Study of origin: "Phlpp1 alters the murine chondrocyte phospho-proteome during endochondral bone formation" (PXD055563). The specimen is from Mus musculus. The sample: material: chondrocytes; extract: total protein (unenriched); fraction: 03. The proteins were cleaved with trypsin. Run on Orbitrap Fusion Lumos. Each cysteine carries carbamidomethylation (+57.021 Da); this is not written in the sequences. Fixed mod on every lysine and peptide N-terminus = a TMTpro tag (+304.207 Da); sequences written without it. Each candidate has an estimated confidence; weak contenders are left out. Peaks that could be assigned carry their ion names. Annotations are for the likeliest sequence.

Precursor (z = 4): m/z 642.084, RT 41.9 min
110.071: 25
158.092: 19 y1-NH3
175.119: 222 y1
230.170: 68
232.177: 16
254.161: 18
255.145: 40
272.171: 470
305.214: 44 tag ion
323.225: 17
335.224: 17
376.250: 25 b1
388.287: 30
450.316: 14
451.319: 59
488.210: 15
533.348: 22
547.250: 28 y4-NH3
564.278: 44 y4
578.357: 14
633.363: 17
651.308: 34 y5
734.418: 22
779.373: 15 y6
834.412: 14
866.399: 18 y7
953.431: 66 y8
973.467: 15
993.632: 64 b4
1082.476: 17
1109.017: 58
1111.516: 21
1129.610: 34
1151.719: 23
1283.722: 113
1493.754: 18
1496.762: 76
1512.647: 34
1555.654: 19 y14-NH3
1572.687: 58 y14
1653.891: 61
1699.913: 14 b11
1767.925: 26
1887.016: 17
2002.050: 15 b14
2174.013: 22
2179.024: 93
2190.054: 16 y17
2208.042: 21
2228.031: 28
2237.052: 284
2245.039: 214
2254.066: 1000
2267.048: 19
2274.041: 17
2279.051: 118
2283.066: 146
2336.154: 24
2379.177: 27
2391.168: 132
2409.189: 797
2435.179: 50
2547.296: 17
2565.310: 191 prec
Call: AQGKPVSGQESSQSPYER with a sodium ion in place of a proton (+21.982 Da) (unlocalised)
Certainty: 0.40
Also possible: nothing close
Precursor neutral mass: 2564.307 Da